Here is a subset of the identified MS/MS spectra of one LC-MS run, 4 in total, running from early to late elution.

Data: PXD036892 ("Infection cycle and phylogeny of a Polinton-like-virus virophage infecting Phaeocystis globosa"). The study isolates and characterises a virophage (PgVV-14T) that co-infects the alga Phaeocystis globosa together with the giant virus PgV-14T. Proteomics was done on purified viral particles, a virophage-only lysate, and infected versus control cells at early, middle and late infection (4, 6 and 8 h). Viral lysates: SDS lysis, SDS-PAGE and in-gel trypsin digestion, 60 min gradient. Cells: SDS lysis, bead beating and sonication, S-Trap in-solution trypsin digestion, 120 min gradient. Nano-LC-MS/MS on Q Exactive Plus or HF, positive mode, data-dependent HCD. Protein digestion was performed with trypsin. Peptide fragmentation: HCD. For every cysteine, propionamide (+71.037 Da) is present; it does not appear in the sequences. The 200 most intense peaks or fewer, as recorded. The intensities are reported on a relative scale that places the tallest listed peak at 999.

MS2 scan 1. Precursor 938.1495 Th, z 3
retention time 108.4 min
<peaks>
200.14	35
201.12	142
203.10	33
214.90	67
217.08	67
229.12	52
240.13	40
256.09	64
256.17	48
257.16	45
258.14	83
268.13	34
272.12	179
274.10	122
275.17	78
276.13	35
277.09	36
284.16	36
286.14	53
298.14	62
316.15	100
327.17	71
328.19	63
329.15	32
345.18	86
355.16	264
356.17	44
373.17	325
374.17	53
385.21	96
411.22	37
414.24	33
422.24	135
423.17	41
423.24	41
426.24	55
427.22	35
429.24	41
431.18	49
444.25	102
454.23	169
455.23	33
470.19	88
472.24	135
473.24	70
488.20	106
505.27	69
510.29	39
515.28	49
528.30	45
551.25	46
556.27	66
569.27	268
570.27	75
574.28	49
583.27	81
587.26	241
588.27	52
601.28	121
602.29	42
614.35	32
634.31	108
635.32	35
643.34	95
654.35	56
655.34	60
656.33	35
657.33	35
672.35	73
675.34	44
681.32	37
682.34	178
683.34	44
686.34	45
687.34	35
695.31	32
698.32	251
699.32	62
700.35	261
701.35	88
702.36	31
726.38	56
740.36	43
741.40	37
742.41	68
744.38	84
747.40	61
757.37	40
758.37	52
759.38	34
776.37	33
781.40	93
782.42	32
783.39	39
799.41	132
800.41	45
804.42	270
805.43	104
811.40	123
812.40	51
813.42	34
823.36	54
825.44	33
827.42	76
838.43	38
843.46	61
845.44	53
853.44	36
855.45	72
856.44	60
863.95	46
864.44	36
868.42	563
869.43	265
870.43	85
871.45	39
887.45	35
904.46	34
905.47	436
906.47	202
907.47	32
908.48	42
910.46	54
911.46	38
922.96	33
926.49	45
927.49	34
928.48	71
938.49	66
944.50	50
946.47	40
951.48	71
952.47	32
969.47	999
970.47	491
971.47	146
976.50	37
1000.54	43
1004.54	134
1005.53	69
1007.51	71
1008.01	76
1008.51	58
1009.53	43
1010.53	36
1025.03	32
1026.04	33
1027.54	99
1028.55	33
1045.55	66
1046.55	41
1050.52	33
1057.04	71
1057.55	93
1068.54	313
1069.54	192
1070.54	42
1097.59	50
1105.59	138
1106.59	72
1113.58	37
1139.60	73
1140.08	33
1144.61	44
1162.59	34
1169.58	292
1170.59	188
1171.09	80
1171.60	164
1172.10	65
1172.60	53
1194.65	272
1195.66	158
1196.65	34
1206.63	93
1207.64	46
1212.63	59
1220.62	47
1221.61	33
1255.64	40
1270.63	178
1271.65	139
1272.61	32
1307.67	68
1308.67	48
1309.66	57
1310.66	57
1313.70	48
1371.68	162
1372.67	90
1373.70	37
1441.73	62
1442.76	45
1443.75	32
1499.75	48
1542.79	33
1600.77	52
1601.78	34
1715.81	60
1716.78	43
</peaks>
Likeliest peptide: VGDTVDIVGLKDTQTTTVTGIEM(+15.99)FQK
Est. probability: 0.99
Elemental formula: C121H202N30O44S
Bonds covered: 21 of 25
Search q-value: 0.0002
Interpreted peaks:
* 969.47 = y8
* 868.42 = y7
* 970.47 = y8+i
* 905.47 = y8-CH4SO
* 373.17 = b4
* 1068.54 = y9
* 1169.58 = y10
* 1194.65 = b12-H2O
* 804.42 = y7-CH4SO
* 569.27 = y4
* 869.43 = y7+i
* 355.16 = b4-H2O
* 700.35 = b7
* 698.32 = y5
* 587.26 = b6
* 906.47 = y8-CH4SO+i
* 1069.54 = y9+i
* 272.12 = b3
* 1270.63 = y11
* 682.34 = b7-H2O
* 454.23 = b5-H2O
* 1371.68 = y12
* 1195.66 = b12-H2O+i
* 971.47 = y8+2i
* 201.12 = int(TV)
* 1105.59 = y10-CH4SO
* 472.24 = b5
* 422.24 = y3
* 1004.54 = y9-CH4SO
* 799.41 = b8
* 811.40 = y6
* 274.10 = int(GDT)
* 634.31 = y5-CH4SO
* 805.43 = y7-CH4SO+i
* 316.15 = int(DTV)
* 385.21 = int(DIVG)
* 1057.55 = y19(2+)+i
* 781.40 = b8-H2O
* 1206.63 = y11-CH4SO
* 1372.67 = y12+i
* 701.35 = b7+i
* 345.18 = a4
* 870.43 = y7+2i
* 258.14 = y2-NH3
* 275.17 = y2
* 1008.01 = y18(2+)+i
* 570.27 = y4+i
* 672.35 = a7
* 1057.04 = y19(2+)
* 1007.51 = y18(2+)
* 473.24 = b5+i
* 505.27 = y4-CH4SO
* 1307.67 = y12-CH4SO
* 217.08 = int(DT)
* 256.09 = int(GDT-H2O)
* 328.19 = int(VDI)
* 1441.73 = b14
* 699.32 = y5+i
* 298.14 = int(DTV-H2O)
* 747.40 = y6-CH4SO
* 856.44 = b9
* 1715.81 = y15
* 1212.63 = b12
* 1008.51 = y18(2+)+2i
* 654.35 = y12-CH4SO(2+)
* 374.17 = b4+i
* 229.12 = int(DI)
* 1600.77 = y14
* 588.27 = b6+i
* 812.40 = y6+i
* 431.18 = int(DTVD)
* 1499.75 = y13
* 1313.70 = b13
* 1220.62 = y22(2+)
* 1207.64 = y11-CH4SO+i
* 863.95 = b17-H2O(2+)
* 686.34 = y12(2+)
* 257.16 = y2-H2O
* 356.17 = b4-H2O+i
* 683.34 = b7-H2O+i
* 1070.54 = y9+2i
* 423.17 = int(M(+15.99)FQ)
* 838.43 = b9-H2O
* 1113.58 = y20(2+)
* 277.09 = int(EM(+15.99))
* 276.13 = int(FQ)
* 635.32 = y5-CH4SO+i
* 813.42 = b16-H2O(2+)
* 1601.78 = y14+i
* 1162.59 = y21-NH3(2+)
* 203.10 = int(TT)
* 1542.79 = b15
* 1050.52 = y9-H2O
* 455.23 = b5-H2O+i
* 907.47 = y8-CH4SO+2i
* 702.36 = b7+2i

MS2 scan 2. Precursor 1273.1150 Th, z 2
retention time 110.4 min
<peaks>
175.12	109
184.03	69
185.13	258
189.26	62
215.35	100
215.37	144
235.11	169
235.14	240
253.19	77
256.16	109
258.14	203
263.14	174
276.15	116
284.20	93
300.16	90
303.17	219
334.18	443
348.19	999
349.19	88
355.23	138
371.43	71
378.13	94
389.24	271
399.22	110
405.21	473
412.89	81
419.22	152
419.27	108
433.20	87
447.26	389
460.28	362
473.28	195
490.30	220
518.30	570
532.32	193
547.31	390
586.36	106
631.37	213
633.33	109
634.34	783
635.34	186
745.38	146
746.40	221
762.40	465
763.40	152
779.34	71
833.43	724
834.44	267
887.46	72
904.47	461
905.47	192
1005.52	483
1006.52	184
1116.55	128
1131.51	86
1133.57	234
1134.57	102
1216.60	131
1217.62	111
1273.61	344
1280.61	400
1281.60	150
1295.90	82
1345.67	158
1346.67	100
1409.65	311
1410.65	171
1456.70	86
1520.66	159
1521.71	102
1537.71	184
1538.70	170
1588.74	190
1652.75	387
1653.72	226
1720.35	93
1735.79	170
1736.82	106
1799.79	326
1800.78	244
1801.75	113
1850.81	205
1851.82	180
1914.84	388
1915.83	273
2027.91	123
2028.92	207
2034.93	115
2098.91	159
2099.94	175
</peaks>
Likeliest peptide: LAYVALDFDQEM(+15.99)QTAAQSSALEK
Est. probability: 0.99
Elemental formula: C110H173N27O40S
Bonds covered: 20 of 22
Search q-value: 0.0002
Interpreted peaks:
* 348.19 = b3
* 634.34 = y6
* 833.43 = y8
* 518.30 = b5
* 1005.52 = y10
* 405.21 = int(AYVA)
* 762.40 = y7
* 904.47 = y9
* 334.18 = int(AYV)
* 1280.61 = y12
* 547.31 = y5
* 447.26 = b4
* 1914.84 = y17
* 1652.75 = y15
* 460.28 = y4
* 1799.79 = y16
* 1409.65 = y13
* 389.24 = y3
* 834.44 = y8+i
* 185.13 = b2
* 1800.78 = y16+i
* 235.14 = int(YV-CO)
* 1133.57 = y11
* 746.40 = b7
* 490.30 = a5
* 631.37 = b6
* 2028.92 = y18+i
* 258.14 = y2-H2O
* 905.47 = y9+i
* 1588.74 = y15-CH4SO
* 635.34 = y6+i
* 1006.52 = y10+i
* 1537.71 = y14
* 263.14 = int(YV)
* 1410.65 = y13+i
* 235.11 = int(AY)
* 763.40 = y7+i
* 745.38 = y7-NH3
* 1116.55 = y11-NH3
* 2027.91 = y18
* 276.15 = y2
* 399.22 = int(VALD)
* 1134.57 = y11+i
* 284.20 = int(VAL)
* 300.16 = int(ALD)
* 349.19 = b3+i
* 887.46 = y9-NH3

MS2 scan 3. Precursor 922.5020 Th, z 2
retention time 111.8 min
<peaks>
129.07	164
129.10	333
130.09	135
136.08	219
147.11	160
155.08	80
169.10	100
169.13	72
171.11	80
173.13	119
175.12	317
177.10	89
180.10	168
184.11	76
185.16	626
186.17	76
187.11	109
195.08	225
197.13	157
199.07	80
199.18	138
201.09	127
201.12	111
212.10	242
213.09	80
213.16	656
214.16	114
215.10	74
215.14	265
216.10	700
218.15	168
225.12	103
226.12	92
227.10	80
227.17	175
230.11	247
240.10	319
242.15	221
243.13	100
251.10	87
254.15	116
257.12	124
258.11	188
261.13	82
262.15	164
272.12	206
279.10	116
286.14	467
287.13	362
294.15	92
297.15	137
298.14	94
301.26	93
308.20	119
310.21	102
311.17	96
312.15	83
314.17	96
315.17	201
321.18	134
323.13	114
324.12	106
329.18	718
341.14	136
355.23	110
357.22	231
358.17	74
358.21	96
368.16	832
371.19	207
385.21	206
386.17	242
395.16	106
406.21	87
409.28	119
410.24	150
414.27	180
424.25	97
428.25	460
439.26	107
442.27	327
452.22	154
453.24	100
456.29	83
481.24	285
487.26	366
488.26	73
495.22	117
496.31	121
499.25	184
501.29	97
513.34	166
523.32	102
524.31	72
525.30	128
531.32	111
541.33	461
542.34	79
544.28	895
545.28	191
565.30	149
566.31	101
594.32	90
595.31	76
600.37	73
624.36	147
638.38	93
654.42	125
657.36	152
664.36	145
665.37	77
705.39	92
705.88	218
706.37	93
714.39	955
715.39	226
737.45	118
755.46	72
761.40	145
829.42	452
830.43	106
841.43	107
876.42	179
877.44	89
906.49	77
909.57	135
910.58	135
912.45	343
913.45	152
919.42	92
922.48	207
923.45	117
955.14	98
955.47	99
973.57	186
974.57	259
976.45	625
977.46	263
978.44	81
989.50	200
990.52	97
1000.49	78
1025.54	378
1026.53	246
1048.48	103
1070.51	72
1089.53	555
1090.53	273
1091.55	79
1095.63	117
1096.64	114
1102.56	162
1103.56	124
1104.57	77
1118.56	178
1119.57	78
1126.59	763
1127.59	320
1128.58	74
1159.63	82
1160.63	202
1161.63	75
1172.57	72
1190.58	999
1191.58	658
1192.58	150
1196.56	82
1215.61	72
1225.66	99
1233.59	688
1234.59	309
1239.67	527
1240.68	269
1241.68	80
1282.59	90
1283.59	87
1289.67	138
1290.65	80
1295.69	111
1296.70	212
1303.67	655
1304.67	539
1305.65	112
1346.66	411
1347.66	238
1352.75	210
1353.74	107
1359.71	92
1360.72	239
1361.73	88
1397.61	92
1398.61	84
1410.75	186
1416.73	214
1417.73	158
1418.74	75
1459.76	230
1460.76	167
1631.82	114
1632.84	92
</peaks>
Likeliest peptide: IVSQLLTLM(+15.99)DGLGPQSR
Est. probability: 0.99
Elemental formula: C79H138N22O26S
Bonds covered: 13 of 16
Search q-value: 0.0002
Interpreted peaks:
* 1190.58 = y11
* 714.39 = y7
* 544.28 = y5
* 1126.59 = y11-CH4SO
* 329.18 = int(SQL)
* 1191.58 = y11+i
* 213.16 = b2
* 1303.67 = y12
* 185.16 = a2
* 976.45 = y9
* 1089.53 = y10
* 1304.67 = y12+i
* 1239.67 = y12-CH4SO
* 286.14 = int(DGL)
* 541.33 = b5
* 428.25 = b4
* 829.42 = y8
* 1025.54 = y10-CH4SO
* 487.26 = y4
* 912.45 = y9-CH4SO
* 1127.59 = y11-CH4SO+i
* 175.12 = y1
* 1090.53 = y10+i
* 1240.68 = y12-CH4SO+i
* 977.46 = y9+i
* 715.39 = y7+i
* 1416.73 = y13
* 1352.75 = y13-CH4SO
* 315.17 = int(VSQ)
* 545.28 = y5+i
* 513.34 = a5
* 262.15 = y2
* 1417.73 = y13+i
* 657.36 = y6
* 913.45 = y9-CH4SO+i
* 410.24 = b4-H2O
* 1192.58 = y11+2i
* 297.15 = int(VSQ-H2O)
* 654.42 = b6
* 737.45 = b7-H2O
* 1631.82 = y15
* 355.23 = int(QLL)
* 830.43 = y8+i
* 523.32 = b5-H2O
* 311.17 = int(SQL-H2O)
* 1632.84 = y15+i
* 406.21 = y8-H2O(2+)
* 1241.68 = y12-CH4SO+2i
* 542.34 = b5+i
* 186.17 = a2+i
* 524.31 = b5-NH3
* 755.46 = b7
* 1172.57 = y11-H2O

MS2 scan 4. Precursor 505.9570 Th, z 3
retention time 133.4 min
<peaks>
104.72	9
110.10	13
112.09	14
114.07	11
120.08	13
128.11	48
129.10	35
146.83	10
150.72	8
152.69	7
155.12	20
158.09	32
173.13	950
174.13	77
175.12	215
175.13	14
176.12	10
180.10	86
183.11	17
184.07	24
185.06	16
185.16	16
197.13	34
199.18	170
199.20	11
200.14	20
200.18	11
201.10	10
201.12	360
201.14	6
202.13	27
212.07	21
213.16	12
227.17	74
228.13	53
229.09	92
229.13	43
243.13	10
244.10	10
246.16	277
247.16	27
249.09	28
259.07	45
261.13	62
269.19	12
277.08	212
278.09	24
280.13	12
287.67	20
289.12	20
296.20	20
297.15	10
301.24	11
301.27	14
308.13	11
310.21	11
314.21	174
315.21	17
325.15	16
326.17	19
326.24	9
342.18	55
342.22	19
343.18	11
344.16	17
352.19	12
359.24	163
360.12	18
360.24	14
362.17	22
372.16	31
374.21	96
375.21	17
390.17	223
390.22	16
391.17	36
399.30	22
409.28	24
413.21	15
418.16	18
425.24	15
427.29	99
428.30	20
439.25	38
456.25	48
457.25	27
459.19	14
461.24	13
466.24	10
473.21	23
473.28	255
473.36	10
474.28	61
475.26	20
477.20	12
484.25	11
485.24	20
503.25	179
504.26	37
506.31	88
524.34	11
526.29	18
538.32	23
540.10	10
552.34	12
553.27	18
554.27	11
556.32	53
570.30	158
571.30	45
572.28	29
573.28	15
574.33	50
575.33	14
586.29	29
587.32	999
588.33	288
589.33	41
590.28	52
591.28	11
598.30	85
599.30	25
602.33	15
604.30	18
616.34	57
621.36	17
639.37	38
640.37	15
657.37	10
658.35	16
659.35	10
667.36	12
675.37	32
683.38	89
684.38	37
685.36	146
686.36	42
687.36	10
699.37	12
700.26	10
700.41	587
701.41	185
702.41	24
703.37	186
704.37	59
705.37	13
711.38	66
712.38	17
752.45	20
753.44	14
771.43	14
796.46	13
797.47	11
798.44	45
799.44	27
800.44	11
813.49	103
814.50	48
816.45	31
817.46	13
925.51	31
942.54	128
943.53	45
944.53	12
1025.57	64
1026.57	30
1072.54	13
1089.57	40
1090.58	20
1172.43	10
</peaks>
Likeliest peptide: TVLIM(+15.99)ELINNIAR
Est. probability: 0.99
Elemental formula: C66H118N18O20S
Bonds covered: 11 of 12
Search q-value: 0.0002
Interpreted peaks:
* 587.32 = y5
* 173.13 = a2
* 700.41 = y6
* 201.12 = b2
* 588.33 = y5+i
* 246.16 = y2
* 473.28 = y4
* 390.17 = int(IM(+15.99)E)
* 175.12 = y1
* 277.08 = int(M(+15.99)E)
* 703.37 = b6
* 701.41 = y6+i
* 503.25 = int(LIM(+15.99)E)
* 314.21 = b3
* 199.18 = int(LI-CO)
* 359.24 = y3
* 570.30 = y5-NH3
* 685.36 = b6-H2O
* 942.54 = y8
* 813.49 = y7
* 427.29 = b4
* 374.21 = int(LIM(+15.99))
* 229.09 = int(NN)
* 683.38 = y6-NH3
* 174.13 = a2+i
* 227.17 = int(LI)
* 1025.57 = b9-H2O
* 261.13 = int(IM(+15.99))
* 474.28 = y4+i
* 704.37 = b6+i
* 342.18 = int(INN)
* 228.13 = int(IN)
* 556.32 = b5-H2O
* 574.33 = b5
* 814.50 = y7+i
* 456.25 = y4-NH3
* 259.07 = int(M(+15.99)E-H2O)
* 571.30 = y5-NH3+i
* 943.53 = y8+i
* 798.44 = b7-H2O
* 229.13 = y2-NH3
* 686.36 = b6-H2O+i
* 589.33 = y5+2i
* 1089.57 = y9
* 639.37 = b6-CH4SO
* 439.25 = y11(3+)
* 504.26 = int(LIM(+15.99)E)+i
* 684.38 = y6-NH3+i
* 391.17 = int(IM(+15.99)E)+i
* 675.37 = a6
* 158.09 = y1-NH3
* 372.16 = int(IM(+15.99)E-H2O)
* 925.51 = y8-NH3
* 816.45 = b7
* 1026.57 = b9-H2O+i
* 249.09 = int(M(+15.99)E-CO)
* 202.13 = b2+i
* 247.16 = y2+i
* 702.41 = y6+2i
* 278.09 = int(M(+15.99)E)+i
* 409.28 = b4-H2O
* 399.30 = a4
* 296.20 = b3-H2O
* 752.45 = b7-CH4SO
* 1090.58 = y9+i
* 200.14 = int(IN-CO)
* 428.30 = b4+i
* 342.22 = y3-NH3
* 183.11 = b2-H2O
* 315.21 = b3+i
* 375.21 = int(LIM(+15.99))+i
* 185.16 = int(VL-CO)
* 640.37 = b6-CH4SO+i
* 413.21 = int(NNIA)
* 360.24 = y3+i
* 575.33 = b5+i
* 112.09 = imm(R-NH3)
* 175.13 = a2+2i
* 796.46 = y7-NH3
* 1072.54 = y9-NH3
* 705.37 = b6+2i
* 817.46 = b7+i
* 944.53 = y8+2i
* 213.16 = int(VL)
* 200.18 = int(LI-CO)+i
* 343.18 = int(INN)+i
* 243.13 = int(EL)
* 687.36 = b6-H2O+2i
* 176.12 = y1+i
* 326.24 = int(VLI)